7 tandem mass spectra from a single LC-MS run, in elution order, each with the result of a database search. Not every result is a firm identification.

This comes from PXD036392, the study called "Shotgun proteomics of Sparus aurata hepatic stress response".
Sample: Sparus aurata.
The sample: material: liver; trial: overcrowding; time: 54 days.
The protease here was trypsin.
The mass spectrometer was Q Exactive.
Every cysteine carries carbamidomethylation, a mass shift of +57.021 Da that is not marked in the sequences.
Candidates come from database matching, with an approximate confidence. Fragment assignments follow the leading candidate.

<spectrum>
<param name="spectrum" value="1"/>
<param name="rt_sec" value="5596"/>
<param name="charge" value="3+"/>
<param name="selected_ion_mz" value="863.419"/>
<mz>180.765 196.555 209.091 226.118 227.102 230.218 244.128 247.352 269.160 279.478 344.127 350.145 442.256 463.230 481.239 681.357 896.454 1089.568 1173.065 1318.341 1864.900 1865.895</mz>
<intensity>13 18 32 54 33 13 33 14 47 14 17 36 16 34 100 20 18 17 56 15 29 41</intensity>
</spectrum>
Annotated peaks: 226.118 is b2-H2O+, 227.102 is b2-NH3+, 244.128 is b2+, 269.160 is y2+, 350.145 is int(PDH), 463.230 is y4-H2O+, 481.239 is y4+, 681.357 is y6+, 1173.065 is y21++
Best hit: DKPENVDVDREPAEALETVPDHI, weak
Measured neutral mass: 2587.235 Da

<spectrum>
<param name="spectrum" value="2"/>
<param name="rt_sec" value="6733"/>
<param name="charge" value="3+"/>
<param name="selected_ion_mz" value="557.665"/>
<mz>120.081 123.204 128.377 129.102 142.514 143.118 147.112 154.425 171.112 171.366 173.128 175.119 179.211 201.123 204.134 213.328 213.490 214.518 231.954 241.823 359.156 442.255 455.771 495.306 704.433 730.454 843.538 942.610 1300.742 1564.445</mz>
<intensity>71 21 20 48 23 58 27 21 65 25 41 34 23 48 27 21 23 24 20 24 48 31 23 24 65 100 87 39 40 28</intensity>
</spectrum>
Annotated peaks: 143.118 is a2+, 171.112 is b2+, 175.119 is y1+, 359.156 is int(TEQ), 730.454 is y6+, 843.538 is y7+, 942.610 is y8+, 1300.742 is y11+
Best hit: VASITEQVLTLVNKR, strong
Share of listed intensity explained: 41%; Species: Sparus aurata; Measured neutral mass: 1669.973 Da

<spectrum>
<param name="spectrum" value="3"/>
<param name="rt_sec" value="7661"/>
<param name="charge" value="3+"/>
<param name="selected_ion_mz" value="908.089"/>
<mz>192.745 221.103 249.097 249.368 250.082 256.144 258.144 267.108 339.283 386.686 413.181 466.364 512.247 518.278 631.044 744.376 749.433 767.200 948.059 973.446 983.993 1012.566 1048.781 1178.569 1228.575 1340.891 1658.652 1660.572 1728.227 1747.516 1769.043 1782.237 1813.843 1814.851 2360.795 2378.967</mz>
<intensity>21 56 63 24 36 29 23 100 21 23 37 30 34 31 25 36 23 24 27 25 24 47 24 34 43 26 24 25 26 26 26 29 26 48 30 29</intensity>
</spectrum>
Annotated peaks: 249.097 is b2-H2O+, 258.144 is y2-H2O+, 267.108 is b2+, 413.181 is int(PWE), 512.247 is int(PWEV), 518.278 is y4+, 744.376 is y6+, 1178.569 is y9+, 1228.575 is y19++, 1813.843 is y14+, 1814.851 is y14+ M+1
Best hit: EHPWEVMPDLYFYRDPEEIEK, strong
Share of listed intensity explained: 40%; Species: Sparus aurata; Measured neutral mass: 2721.245 Da

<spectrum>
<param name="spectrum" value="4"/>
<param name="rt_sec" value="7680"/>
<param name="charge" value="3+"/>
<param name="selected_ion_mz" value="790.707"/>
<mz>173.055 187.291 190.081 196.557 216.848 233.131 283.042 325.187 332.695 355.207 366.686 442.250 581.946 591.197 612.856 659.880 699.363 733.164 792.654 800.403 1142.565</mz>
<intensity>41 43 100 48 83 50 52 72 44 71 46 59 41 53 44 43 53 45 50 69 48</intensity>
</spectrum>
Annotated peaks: 173.055 is b2+, 325.187 is int(PLN), 355.207 is y3+, 699.363 is y6+, 800.403 is y7+, 1142.565 is y11+
Best hit: DGQPLNM(ox)ILDDGGDLTNMVHAK, weak
Measured neutral mass: 2369.099 Da

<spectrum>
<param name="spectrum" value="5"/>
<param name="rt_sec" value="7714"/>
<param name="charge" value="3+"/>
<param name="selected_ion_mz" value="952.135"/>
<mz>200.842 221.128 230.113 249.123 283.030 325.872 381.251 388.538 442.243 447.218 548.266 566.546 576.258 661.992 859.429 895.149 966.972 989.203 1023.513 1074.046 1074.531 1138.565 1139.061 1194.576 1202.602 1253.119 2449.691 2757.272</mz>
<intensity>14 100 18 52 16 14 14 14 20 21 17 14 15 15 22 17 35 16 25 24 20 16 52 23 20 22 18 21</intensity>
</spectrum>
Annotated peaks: 221.128 is a2+, 230.113 is int(TQ), 249.123 is b2+, 447.218 is y4+, 548.266 is y5+, 859.429 is y15++, 966.972 is y17++, 1023.513 is b9+, 1074.046 is y19++, 1138.565 is y20++, 1202.602 is y21++, 1253.119 is y22++
Best hit: TFTTQETITNAESARDWLLQTANDK, strong
Share of listed intensity explained: 55%; Species: Sparus aurata; Measured neutral mass: 2853.383 Da

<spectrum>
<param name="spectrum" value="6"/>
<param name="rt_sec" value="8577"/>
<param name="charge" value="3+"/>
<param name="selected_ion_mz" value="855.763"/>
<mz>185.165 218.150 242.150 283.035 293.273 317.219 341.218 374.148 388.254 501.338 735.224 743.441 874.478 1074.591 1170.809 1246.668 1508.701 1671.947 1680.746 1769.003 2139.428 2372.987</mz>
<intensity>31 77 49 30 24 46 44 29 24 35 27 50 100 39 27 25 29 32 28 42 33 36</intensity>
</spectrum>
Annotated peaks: 185.165 is a2+, 218.150 is y2+, 242.150 is int(LQ), 317.219 is y3+, 341.218 is b3+, 374.148 is int(MNQ), 388.254 is y4+, 501.338 is y5+, 743.441 is y7+, 874.478 is y8+, 1074.591 is y10+
Best hit: VLQFMGTSTFSEYTVMNQIAVAK, strong
Share of listed intensity explained: 61%; Species: Sparus aurata; Measured neutral mass: 2564.267 Da

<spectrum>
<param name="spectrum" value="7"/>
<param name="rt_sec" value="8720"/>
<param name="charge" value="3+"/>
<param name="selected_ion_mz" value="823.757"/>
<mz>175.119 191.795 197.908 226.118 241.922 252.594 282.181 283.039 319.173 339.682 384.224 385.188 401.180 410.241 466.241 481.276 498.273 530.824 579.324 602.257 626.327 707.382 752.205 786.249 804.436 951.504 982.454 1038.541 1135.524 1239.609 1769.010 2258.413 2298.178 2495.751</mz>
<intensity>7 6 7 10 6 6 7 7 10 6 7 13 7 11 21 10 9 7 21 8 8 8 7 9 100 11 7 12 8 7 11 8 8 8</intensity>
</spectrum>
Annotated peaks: 175.119 is y1+, 226.118 is int(PQ), 282.181 is int(PAI), 319.173 is y3+, 384.224 is int(AIQA), 410.241 is int(PAIQ), 466.241 is y4+, 481.276 is int(PAIQA), 498.273 is b5-H2O+, 579.324 is y5+, 707.382 is y6+, 804.436 is y7+, 951.504 is y8+, 1038.541 is y9+, 1239.609 is y11+
Best hit: ISFPAIQAAPSFSNSFPQIFGSR, strong
Share of listed intensity explained: 63%; Species: Sparus aurata; Measured neutral mass: 2468.249 Da